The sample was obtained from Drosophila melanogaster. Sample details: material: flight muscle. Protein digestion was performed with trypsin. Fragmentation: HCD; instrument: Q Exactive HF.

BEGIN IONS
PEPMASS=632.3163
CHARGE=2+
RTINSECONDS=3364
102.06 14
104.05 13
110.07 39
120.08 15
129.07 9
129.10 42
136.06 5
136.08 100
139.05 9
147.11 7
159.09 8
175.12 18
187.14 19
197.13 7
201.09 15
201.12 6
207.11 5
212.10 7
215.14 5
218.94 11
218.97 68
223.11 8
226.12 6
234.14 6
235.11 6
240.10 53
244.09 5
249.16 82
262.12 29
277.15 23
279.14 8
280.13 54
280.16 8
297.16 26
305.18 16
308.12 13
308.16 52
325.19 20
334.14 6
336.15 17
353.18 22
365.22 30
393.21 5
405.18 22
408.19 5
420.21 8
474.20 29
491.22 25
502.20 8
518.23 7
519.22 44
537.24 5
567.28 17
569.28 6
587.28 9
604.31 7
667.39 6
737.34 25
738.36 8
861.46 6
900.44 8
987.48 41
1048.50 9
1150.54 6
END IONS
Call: IYSYGLFDASK
Assignment confidence: secure, 99%
Modifications: none | Chemical formula: C60H86N12O18 | Cleavages seen: 8 of 10 | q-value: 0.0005 | Order not shown by the fragments: Y4-L6
Ion assignments:
Imm-F	120.08
y1-H2O	129.10
Imm-Y	136.08
y1	147.11
y2	234.14
a2	249.16
b2	277.15
y3	305.18
int. SYG	308.12
int. FDA	334.14
y4	420.21
y5	567.28
y8	900.44
y9	987.48
y10	1150.54